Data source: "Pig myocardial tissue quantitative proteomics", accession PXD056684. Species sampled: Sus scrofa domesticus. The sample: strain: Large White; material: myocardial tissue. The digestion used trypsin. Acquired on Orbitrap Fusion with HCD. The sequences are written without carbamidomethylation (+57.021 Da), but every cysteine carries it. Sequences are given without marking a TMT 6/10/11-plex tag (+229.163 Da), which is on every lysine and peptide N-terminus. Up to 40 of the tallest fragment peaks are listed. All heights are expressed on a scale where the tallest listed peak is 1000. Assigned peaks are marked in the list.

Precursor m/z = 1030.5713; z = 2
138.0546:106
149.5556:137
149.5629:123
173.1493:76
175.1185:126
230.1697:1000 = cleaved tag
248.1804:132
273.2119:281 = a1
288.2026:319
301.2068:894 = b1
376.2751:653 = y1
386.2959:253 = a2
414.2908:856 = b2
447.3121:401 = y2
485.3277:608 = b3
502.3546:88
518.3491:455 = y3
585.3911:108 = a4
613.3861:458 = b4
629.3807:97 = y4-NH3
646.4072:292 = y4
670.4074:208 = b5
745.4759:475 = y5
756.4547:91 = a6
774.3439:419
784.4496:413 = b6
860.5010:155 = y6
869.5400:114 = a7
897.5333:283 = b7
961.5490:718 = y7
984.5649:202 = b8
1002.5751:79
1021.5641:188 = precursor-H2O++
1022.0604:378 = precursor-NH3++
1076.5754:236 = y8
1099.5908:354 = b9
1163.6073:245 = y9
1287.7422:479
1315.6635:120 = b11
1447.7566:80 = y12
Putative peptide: AIAQGNLSN[Deamidated]TDVQAAK (very high)
PTMs: deamidation on N9
Elemental formula: C82[13C]8H152N22[15N]2O30
Matched intensity: 84%
Bonds covered: 15 of 15
Residues whose order the peaks leave open: none